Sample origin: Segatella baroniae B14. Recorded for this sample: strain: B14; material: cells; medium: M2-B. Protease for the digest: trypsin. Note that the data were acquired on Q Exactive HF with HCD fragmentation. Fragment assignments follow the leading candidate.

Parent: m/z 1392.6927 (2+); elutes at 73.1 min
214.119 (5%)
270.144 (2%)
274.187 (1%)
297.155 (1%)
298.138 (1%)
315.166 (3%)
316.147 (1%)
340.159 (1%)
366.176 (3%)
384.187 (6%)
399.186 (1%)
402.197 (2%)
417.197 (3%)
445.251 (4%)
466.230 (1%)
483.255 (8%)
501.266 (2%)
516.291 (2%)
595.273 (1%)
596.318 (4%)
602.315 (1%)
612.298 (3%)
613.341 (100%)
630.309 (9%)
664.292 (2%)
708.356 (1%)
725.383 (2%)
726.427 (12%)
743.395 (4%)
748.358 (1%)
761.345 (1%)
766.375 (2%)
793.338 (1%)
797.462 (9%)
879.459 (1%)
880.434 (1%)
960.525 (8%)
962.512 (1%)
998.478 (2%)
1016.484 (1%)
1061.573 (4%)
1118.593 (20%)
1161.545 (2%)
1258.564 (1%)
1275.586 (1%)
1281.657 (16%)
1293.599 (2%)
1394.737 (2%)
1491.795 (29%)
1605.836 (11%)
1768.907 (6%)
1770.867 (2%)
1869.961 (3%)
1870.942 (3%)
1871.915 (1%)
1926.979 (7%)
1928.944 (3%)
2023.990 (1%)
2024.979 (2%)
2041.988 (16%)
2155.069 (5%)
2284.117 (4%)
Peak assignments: 613.341 y6 | 1491.795 y14 | 1118.593 y11 | 2041.988 y19 | 1281.657 y12 | 726.427 y7 | 1605.836 y15 | 797.462 y8 | 630.309 b6 | 960.525 y9 | 483.255 b5-H2O | 1926.979 y18 | 384.187 b4-H2O | 1768.907 y16 | 2155.069 y20 | 214.119 b2 | 2284.117 y21 | 743.395 b7 | 1061.573 y10 | 596.318 y6-NH3 | 445.251 y4 | 1869.961 y17 | 417.197 int. TSVE | 612.298 b6-H2O | 315.166 b3 | 725.383 b7-H2O | 2024.979 y19-NH3 | 501.266 b5 | 1394.737 y13 | 1293.599 b12 | 516.291 y5 | 1161.545 b11-H2O | 402.197 b4 | 998.478 b10-H2O | 2023.990 y19-H2O | 1275.586 b12-H2O | 297.155 b3-H2O | 1016.484 b10 | 274.187 y2 | 602.315 a6 | 340.159 int. PAGN | 298.138 b3-NH3
Leading candidate: NVTSVEIN(deam)GTYNPIYGTYAIPAGNVR [very strong, 98%]
Molecular formula: C124H190N32O41 | Theoretical neutral mass: 2783.3766 Da | Cleavages seen: 22 of 25 | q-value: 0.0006 | From protein: Putative lipoprotein (PBR_1964, D8DWD4) | Protein's organism: Segatella baroniae | Observed mass: 2783.371 Da | Residues the ladder does not order: N1-V2, G23-N24, V25-R26